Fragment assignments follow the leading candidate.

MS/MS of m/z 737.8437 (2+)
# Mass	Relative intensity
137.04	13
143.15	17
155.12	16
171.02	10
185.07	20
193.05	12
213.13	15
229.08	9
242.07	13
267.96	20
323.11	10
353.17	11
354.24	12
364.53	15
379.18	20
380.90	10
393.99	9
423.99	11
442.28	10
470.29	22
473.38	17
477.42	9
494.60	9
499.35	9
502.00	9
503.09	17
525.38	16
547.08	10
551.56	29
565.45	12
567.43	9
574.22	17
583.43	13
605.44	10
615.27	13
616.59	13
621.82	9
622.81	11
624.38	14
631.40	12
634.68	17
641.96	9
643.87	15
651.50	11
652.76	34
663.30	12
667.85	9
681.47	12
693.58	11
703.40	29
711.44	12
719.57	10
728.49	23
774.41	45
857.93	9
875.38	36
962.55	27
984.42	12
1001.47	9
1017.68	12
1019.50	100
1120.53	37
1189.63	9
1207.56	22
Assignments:
m/z 185.07: y1
m/z 473.38: y3
m/z 574.22: y4
m/z 703.40: y5
m/z 774.41: y6
m/z 875.38: y7
m/z 962.55: y8
m/z 1019.50: y9
m/z 1120.53: y10
m/z 1207.56: y11
m/z 652.76: y12++
m/z 681.47: y13++
m/z 171.02: b2
m/z 1001.47: y9-H2O
m/z 984.42: b11-H2O
m/z 143.15: a2
Possible peptides:
* LGPSTGSTAETQC(cam)R(+10) (99%)
Mods: carbamidomethylation on C13 and a heavy SILAC label on R14
Intensity explained: 42%
Backbone bonds with an ion: 12 of 13
From protein: Zinc finger CCCH domain-containing protein 13 (ZC3H13, Q5T200)
Residues: 30-43
Organism: Homo sapiens
Neutral mass: 1473.673 Da
Order taken from the database: Q12-C13

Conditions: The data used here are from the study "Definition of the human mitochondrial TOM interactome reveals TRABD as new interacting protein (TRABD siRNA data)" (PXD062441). The sample originates from Homo sapiens. Recorded for this sample: strain: HEK293 Flp-In T-REx; material: whole cell lysate; medium: SILAC DMEM high glucose with 10% dialyzed FBS; time: 72 h after siRNA transfection; silac mix: TRABD siRNA versus non-targeting siRNA. Protein digestion was performed with trypsin. The peptide ions were fragmented by HCD; the mass spectrometer was Orbitrap Ascend. Expect fragment mass errors of up to 0.5 m/z.